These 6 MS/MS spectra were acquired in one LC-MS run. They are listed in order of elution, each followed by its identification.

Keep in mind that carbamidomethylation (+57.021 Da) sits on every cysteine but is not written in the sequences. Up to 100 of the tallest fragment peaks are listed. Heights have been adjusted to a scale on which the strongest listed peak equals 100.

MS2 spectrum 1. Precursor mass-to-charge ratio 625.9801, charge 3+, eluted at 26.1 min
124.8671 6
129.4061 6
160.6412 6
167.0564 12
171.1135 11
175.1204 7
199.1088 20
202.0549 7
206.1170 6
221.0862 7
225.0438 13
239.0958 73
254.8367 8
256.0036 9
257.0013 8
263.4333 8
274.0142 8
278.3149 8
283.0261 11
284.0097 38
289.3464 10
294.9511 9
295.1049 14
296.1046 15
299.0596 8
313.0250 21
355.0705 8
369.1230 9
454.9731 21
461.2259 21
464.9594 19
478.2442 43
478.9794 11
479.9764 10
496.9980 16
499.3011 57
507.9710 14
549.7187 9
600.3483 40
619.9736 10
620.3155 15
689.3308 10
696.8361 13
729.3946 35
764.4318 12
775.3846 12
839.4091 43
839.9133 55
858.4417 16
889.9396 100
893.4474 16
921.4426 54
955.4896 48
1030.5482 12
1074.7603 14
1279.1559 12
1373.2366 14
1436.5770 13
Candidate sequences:
1. PTERPPNEPEETPVQR [very high, 99%]
Calculated monoisotopic mass: 1874.9123 Da
Species: Homo sapiens
Fragment ions:
y1 +R 175.1204
y4 +PVQ 499.3011
y5 +T 600.3483
y6 +E 729.3946
y7 +E 858.4417
y8 +P 955.4896
y8^2+ 478.2442
y12^2+ 696.8361
y14^2+ +ER 839.4091
y15^2+ +T 889.9396
b2 +PT 199.1088
b8 921.4426
b8^2+ 461.2259
b12^2+ 689.3308
b7-17 775.3846
a2 171.1135
a8 893.4474
precursor-18^3+ 619.9736
y14^2+ isotope 839.9133

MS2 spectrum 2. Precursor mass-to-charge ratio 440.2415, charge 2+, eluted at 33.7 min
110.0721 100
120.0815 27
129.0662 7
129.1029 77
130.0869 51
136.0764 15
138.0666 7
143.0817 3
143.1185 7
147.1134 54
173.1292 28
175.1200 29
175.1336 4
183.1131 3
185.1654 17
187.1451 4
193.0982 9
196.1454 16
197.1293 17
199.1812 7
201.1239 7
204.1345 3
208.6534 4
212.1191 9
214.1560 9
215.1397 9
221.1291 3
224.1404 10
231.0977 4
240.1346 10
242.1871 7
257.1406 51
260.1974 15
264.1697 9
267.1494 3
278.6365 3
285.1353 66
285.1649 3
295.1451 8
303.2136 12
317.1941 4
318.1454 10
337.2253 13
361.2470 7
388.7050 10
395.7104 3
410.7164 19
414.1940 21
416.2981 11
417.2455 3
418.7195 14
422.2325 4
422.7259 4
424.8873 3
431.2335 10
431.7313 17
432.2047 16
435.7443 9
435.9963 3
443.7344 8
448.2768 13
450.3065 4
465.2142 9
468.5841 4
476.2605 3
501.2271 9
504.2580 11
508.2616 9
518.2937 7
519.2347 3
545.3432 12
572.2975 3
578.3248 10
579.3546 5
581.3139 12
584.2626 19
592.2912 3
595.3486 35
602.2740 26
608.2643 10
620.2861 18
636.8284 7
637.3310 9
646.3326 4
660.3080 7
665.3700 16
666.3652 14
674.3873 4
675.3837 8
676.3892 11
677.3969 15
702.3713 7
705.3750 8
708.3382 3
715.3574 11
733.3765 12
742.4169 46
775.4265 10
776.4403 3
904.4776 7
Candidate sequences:
1. HFFSTLK [very high, 99%]
Calculated monoisotopic mass: 878.4650 Da
Species: Homo sapiens
Fragment ions:
y1 +K 147.1134
y2 +L 260.1974
y3 +T 361.2470
y4 +S 448.2768
y5 +F 595.3486
y6 +F 742.4169
b2 +HF 285.1353
b3 +F 432.2047
b4 +S 519.2347
b5 +T 620.2861
b6 +L 733.3765
y1-18 129.1029
y1-17 130.0869
y2-18 242.1871
y5-17 578.3248
b3-18 414.1940
b4-18 501.2271
b5-18 602.2740
b6-18 715.3574
a2 257.1406
a5 592.2912
a6 705.3750
precursor-18^2+ 431.2335
precursor-17^2+ 431.7313
internal-TL-28 187.1451
internal-TL-18 197.1293
internal-TL 215.1397
internal-FF-28 267.1494
internal-FF 295.1451
H immonium 110.0721
F immonium 120.0815

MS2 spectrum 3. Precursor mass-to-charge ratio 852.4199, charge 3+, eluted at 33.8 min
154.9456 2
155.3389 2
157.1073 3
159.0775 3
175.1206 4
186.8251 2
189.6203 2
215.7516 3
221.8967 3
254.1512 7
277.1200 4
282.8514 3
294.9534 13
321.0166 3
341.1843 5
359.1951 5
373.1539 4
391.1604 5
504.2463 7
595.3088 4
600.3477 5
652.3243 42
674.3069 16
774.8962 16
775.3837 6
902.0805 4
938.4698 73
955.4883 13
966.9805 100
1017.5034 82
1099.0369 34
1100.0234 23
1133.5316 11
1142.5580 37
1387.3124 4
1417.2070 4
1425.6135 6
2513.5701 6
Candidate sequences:
1. ASISYTGPTERPPNEPEETPVQR [high, 90%]
Calculated monoisotopic mass: 2554.2300 Da
Species: Homo sapiens
Fragment ions:
y1 +R 175.1206
y5 600.3477
y8 +PEE 955.4883
y13^2+ 774.8962
y16^2+ +PTE 938.4698
y17^2+ +G 966.9805
y18^2+ +T 1017.5034
y19^2+ +Y 1099.0369
y20^2+ +S 1142.5580
b2 +AS 159.0775
b4 +IS 359.1951
b3-18 254.1512
b4-18 341.1843
b5-18 504.2463

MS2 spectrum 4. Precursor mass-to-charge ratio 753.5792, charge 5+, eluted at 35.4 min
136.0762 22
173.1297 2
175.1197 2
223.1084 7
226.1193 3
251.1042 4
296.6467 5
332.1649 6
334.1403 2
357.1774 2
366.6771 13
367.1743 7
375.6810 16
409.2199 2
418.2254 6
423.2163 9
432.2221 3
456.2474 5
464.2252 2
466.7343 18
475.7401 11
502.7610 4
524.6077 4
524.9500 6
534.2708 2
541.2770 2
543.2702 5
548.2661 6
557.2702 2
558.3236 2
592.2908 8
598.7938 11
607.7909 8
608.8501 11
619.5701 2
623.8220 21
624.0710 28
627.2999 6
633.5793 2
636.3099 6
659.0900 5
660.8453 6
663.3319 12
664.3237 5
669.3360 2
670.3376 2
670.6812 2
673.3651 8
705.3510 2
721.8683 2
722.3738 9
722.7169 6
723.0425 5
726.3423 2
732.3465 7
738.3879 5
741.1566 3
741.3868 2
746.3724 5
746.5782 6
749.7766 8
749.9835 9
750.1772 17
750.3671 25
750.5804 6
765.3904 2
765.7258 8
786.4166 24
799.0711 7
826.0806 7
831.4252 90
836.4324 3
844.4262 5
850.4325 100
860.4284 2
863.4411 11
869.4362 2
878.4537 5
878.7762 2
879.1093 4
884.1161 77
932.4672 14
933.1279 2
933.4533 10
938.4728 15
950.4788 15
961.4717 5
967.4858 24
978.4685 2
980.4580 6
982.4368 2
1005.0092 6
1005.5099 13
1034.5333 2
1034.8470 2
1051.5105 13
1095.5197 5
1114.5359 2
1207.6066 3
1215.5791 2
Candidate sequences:
1. PQTHQASISYTGPTERPPNEPEETPVQRPSLYR via the M+1 peak [high, 90%]
Calculated monoisotopic mass: 3761.8398 Da
Species: Homo sapiens
Fragment ions:
y1 +R 175.1197
y9^2+ 558.3236
y10^2+ +T 608.8501
y11^2+ +E 673.3651
y13^2+ +PE 786.4166
y13^3+ 524.6077
y17^2+ 1005.0092
y17^3+ 670.3376
y18^3+ +R 722.3738
y19^3+ +E 765.3904
y20^3+ +T 799.0711
y21^3+ +P 831.4252
y22^3+ +G 850.4325
y23^3+ +T 884.1161
y24^3+ +Y 938.4728
y25^3+ +S 967.4858
b2 +PQ 226.1193
b4 +TH 464.2252
b5 +Q 592.2908
b5^2+ 296.6467
b6 +A 663.3319
b6^2+ 332.1649
b7 +S 750.3671
b7^2+ 375.6810
b8 +I 863.4411
b8^2+ 432.2221
b9 +S 950.4788
b9^2+ 475.7401
b10^2+ +Y 557.2702
b11^2+ +T 607.7909
b12^2+ +G 636.3099
b7-18 732.3465
b7-18^2+ 366.6771
b8-18^2+ 423.2163
b9-18 932.4672
b9-17 933.4533
b9-18^2+ 466.7343
b10-18 1095.5197
b10-18^2+ 548.2661
b11-18^2+ 598.7938
b12-18^2+ 627.2999
b14-18^2+ 726.3423
precursor-18^5+ 749.7766
precursor-17^5+ 749.9835
internal-SY-28 223.1084
internal-SY 251.1042
internal-TGPT 357.1774
internal-QTH 367.1743
Y immonium 136.0762
y19^3+ isotope 765.7258
y17^2+ isotope 1005.5099

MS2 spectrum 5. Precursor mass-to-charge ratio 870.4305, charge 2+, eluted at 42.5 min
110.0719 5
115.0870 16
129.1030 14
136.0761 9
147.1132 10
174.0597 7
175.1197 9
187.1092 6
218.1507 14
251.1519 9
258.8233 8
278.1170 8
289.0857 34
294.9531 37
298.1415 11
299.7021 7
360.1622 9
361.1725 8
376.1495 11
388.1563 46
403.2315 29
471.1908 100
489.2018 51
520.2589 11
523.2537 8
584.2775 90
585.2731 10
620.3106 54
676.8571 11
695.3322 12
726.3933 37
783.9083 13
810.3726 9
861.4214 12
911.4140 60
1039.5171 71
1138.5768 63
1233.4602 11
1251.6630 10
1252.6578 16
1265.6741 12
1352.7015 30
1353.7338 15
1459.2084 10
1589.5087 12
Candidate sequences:
1. [+42.0106]-MDVTIVKTDYEGQAK [very high, 99%]
Calculated monoisotopic mass: 1738.8448 Da
Species: Homo sapiens
Fragment ions:
y1 +K 147.1132
y2 +A 218.1507
y4 +GQ 403.2315
y6 +YE 695.3322
y7 +D 810.3726
y8 +T 911.4140
y9 +K 1039.5171
y9^2+ 520.2589
y10 +V 1138.5768
y11 +I 1251.6630
y12 +T 1352.7015
y12^2+ 676.8571
y13^2+ +V 726.3933
y14^2+ +D 783.9083
b1 +[+42.0106]-M 174.0597
b2 +D 289.0857
b3 +V 388.1563
b4 +T 489.2018
y1-18 129.1030
b4-18 471.1908
b5-18 584.2775
a3 360.1622
precursor-18^2+ 861.4214
Y immonium 136.0761
y11 isotope 1252.6578

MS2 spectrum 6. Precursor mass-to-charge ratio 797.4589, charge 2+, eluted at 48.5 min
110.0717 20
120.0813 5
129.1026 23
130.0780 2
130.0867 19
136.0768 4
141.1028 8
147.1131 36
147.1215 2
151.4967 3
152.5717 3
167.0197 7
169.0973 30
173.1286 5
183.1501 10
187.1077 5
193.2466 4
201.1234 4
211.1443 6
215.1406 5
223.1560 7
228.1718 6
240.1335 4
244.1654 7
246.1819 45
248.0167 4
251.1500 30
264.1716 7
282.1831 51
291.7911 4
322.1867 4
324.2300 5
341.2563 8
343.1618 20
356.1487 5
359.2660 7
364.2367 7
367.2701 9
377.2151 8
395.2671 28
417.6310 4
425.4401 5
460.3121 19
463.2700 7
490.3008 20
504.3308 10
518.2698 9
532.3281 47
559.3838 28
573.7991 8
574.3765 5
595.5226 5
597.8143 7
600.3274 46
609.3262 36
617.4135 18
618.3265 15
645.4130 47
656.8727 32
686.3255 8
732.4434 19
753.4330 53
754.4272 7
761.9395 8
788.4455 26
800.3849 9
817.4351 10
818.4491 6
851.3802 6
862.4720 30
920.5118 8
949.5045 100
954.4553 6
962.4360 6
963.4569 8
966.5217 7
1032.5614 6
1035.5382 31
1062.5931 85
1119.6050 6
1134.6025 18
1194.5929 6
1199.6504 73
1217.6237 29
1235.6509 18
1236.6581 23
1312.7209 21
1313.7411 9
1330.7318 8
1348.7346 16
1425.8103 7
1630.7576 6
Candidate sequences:
1. APILHLSGMDVTIVK [very high, 99%]
Calculated monoisotopic mass: 1592.8960 Da
Species: Homo sapiens
Fragment ions:
y1 +K 147.1131
y2 +V 246.1819
y3 +I 359.2660
y4 +T 460.3121
y5 +V 559.3838
y8 +GMD 862.4720
y9 +S 949.5045
y10 +L 1062.5931
y11 +H 1199.6504
y11^2+ 600.3274
y12 +L 1312.7209
y12^2+ 656.8727
y13 +I 1425.8103
y14^2+ +P 761.9395
b2 +AP 169.0973
b3 +I 282.1831
b4 +L 395.2671
b5 +H 532.3281
b6 +L 645.4130
b7 +S 732.4434
b9 +GM 920.5118
b10 +D 1035.5382
b10^2+ 518.2698
b11 +V 1134.6025
b12 +T 1235.6509
b12^2+ 618.3265
b13 +I 1348.7346
y1-18 129.1026
y1-17 130.0867
y2-18 228.1718
y3-18 341.2563
y14-17^2+ 753.4330
b3-18 264.1716
b12-18^2+ 609.3262
b13-18 1330.7318
a2 141.1028
a4 367.2701
a5 504.3308
a6 617.4135
precursor-18^2+ 788.4455
internal-LS-28 173.1286
internal-PI-28 183.1501
internal-LS 201.1234
internal-PI 211.1443
internal-TI 215.1406
internal-LH-28 223.1560
internal-LH 251.1500
internal-PIL 324.2300
internal-ILH 364.2367
internal-PILHL 574.3765
H immonium 110.0717
b12 isotope 1236.6581

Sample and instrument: The origin of the sample is Homo sapiens. How were the ions fragmented? By HCD.